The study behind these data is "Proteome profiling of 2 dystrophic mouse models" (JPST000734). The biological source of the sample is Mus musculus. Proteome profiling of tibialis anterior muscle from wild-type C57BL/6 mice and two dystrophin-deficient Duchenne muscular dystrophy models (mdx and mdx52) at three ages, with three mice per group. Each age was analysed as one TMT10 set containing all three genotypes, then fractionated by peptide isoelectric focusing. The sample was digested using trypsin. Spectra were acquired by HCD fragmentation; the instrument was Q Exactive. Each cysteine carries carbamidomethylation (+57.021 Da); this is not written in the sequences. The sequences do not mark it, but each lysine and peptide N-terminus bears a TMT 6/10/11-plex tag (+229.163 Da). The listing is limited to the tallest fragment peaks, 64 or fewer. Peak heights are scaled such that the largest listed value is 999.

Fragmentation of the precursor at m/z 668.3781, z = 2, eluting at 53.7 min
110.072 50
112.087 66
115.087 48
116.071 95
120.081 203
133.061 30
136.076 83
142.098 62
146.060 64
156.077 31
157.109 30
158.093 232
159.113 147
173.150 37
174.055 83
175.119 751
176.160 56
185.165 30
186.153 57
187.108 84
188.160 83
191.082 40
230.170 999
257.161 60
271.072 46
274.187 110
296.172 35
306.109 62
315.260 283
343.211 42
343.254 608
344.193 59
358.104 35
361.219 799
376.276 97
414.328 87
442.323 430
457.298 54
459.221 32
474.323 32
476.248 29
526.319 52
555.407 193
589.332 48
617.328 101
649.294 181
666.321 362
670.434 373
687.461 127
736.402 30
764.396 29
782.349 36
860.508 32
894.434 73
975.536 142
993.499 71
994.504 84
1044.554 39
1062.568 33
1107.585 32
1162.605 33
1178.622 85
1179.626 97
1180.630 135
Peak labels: y1 (175.119), y2 (274.187), y3 (361.219), y4 (476.248), y5 (666.321), y7 (894.434), y8 (993.499), b1 (343.254), b2 (442.323), b3 (555.407), b4 (670.434), b5 (860.508), b6 (975.536), b7 (1062.568), y1-H2O (157.109), y1-NH3 (158.093), y2-NH3 (257.161), y3-H2O (343.211), y3-NH3 (344.193), y4-NH3 (459.221), y5-NH3 (649.294), b7-H2O (1044.554), a1 (315.260), a2 (414.328), int(SV-CO) (159.113), int(SV) (187.108), int(DW[Trp->Kynurenin]) (306.109), immonium R-NH3 (112.087), intact tag (230.170), y8 iso1 (994.504)
Possible sequences: {"LVLDW[Trp->Kynurenin]DSVR": "highly likely"}
Molecular formula: C57[13C]4H99N14[15N]O18; Monoisotopic mass: 1334.7397 Da; Backbone bonds with an ion: 8 of 8; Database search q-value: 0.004; From protein: Rho GTPase-activating protein 17 (Arhgap17, Q3UIA2); Organism: Mus musculus; Observed mass: 1334.742 Da; Order not fixed by the main ion series: none